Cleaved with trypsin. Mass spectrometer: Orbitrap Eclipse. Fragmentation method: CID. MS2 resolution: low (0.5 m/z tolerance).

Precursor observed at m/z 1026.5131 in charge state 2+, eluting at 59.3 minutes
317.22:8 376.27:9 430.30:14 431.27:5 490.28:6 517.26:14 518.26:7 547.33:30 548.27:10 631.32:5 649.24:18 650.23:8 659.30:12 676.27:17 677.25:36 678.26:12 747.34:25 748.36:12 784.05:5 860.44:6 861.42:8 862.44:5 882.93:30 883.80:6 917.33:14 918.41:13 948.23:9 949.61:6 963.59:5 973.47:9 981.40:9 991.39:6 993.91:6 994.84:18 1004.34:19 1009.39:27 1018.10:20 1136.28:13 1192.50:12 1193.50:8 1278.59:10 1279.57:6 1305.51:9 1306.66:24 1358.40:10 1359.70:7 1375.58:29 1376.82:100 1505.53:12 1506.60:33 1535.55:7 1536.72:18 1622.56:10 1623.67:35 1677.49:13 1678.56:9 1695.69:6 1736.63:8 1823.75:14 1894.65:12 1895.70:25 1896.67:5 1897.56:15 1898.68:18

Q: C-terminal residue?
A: Lysine, K.

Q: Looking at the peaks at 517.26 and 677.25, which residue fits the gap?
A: The residue matching the gap of 159.99 is cysteine (C) with carbamidomethylation, residue mass 160.03.

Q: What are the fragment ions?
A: b1 at 317.22; y1 at 376.27; b2 at 430.30; b2 M+1 at 431.27; y2 at 490.28; b3 at 517.26; y3 at 547.33; y3 M+1 at 548.27; a4 at 649.24; b4-H2O or y4-NH3 at 659.30; y4 at 676.27; b4 at 677.25; b4 M+1 at 678.26; y5 at 747.34; y5 M+1 at 748.36; y6 at 860.44; b6 at 861.42; b6 M+1 at 862.44; y7 at 917.33; b9 at 1192.50; b9 M+1 at 1193.50; y10 at 1278.59; y10 M+1 at 1279.57; b10 at 1305.51; b11-NH3 at 1359.70; y11 at 1375.58; b12 at 1505.53; y12 at 1535.55; y13 at 1622.56

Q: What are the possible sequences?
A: [TMT6plex]-SISC[Carbamidomethyl]PSC[Carbamidomethyl]NGLAEGNK[TMT6plex]
P(correct): 99%
Also possible: none in contention

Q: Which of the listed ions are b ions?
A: b1, b2, b3, b4, b6, b9, b10 and b12.

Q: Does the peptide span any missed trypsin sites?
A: No missed sites.